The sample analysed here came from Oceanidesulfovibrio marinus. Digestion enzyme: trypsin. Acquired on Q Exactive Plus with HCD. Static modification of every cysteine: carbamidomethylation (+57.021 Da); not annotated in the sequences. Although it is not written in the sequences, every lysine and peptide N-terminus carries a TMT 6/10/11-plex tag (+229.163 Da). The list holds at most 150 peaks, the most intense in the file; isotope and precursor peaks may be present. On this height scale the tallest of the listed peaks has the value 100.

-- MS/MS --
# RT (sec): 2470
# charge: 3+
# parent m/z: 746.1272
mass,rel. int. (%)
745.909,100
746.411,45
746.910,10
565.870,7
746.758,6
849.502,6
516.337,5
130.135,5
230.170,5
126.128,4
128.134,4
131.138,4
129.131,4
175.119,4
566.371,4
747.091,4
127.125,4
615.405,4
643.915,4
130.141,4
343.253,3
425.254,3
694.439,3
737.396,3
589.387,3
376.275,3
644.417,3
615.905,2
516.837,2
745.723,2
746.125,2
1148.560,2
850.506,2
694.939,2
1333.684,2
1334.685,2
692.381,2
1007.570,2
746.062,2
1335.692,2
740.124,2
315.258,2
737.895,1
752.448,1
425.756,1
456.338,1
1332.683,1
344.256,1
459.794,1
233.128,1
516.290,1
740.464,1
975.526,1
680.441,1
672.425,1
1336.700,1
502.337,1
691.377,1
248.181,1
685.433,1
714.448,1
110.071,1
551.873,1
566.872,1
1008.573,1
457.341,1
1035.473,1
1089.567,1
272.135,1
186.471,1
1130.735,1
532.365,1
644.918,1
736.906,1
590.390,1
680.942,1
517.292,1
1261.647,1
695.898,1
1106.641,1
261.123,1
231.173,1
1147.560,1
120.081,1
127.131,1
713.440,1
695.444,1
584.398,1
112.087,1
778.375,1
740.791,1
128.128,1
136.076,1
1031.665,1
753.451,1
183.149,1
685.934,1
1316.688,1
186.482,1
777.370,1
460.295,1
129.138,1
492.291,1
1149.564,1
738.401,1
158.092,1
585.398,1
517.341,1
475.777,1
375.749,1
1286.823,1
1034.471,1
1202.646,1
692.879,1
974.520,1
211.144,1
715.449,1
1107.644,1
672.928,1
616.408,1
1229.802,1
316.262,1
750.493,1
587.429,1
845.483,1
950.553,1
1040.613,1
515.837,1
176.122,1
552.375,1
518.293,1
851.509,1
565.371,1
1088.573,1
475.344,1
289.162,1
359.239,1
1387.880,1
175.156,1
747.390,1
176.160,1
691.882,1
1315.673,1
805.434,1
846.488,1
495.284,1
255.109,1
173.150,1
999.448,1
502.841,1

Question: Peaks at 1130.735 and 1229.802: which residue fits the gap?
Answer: The residue mass of valine (V) is 99.068, which matches the gap of 99.067.

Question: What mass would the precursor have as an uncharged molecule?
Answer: The neutral mass is 2235.360 Da, from (m/z − 1.00728) × 3.

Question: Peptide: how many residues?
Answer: Its length is 15 residues.

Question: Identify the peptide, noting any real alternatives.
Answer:
1. KYPALVVGTPYGGVK	secure

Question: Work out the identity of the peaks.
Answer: b6²⁺ 565.870 | y6 849.502 | b5²⁺ 516.337 | reporter 130.135 | intact tag 230.170 | reporter 126.128 | reporter 128.134 | reporter 131.138 | reporter 129.131 | b6²⁺ iso1 566.371 | reporter 127.125 | b7²⁺ 615.405 | b8²⁺ 643.915 | reporter 130.141 | y6²⁺ 425.254 | b9²⁺ 694.439 | y4 589.387 | y1 376.275 | b8²⁺ iso1 644.417 | b7²⁺ iso1 615.905 | b5²⁺ iso1 516.837 | precursor³⁺ 746.125 | y6 iso1 850.506 | b9²⁺ iso1 694.939 | y8 1007.570 | precursor-H2O³⁺ 740.124 | y5 752.448 | y6²⁺ iso1 425.756 | b4²⁺ 459.794 | YP-CO internal 233.128 | precursor-H2O³⁺ iso1 740.464 | b9-H2O²⁺ 685.433 | b6²⁺ iso2 566.872 | y8 iso1 1008.573 | b6 1130.735 | y3 532.365 | b8²⁺ iso2 644.918 | y4 iso1 590.390 | y9 1106.641 | YP internal 261.123 | intact tag iso1 231.173 | reporter 127.131 | b9²⁺ iso2 695.444 | reporter 128.128 | Imm-Y 136.076 | b5 1031.665 | y5 iso1 753.451 | b9-H2O²⁺ iso1 685.934 | b4²⁺ iso1 460.295 | reporter 129.138 | b5²⁺ iso2 517.341 | y7²⁺ 475.777 | b2²⁺ 375.749 | b8 1286.823 | y9 iso1 1107.644 | b7²⁺ iso2 616.408 | b7 1229.802 | b2 750.493 | b1 587.429 | y7 950.553 | y6 iso2 851.509 | y2 475.344 | b9 1387.880 | y8-H2O²⁺ 495.284

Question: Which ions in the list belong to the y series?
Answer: y1, y2, y3, y4, y5, y6, y7, y8 and y9.

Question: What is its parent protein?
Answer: Alpha/beta hydrolase (DQK91_20370, A0A6P1ZCA5), residues 43 to 57.

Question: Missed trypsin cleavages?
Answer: The enzyme failed to cut after K1, giving a count of 1.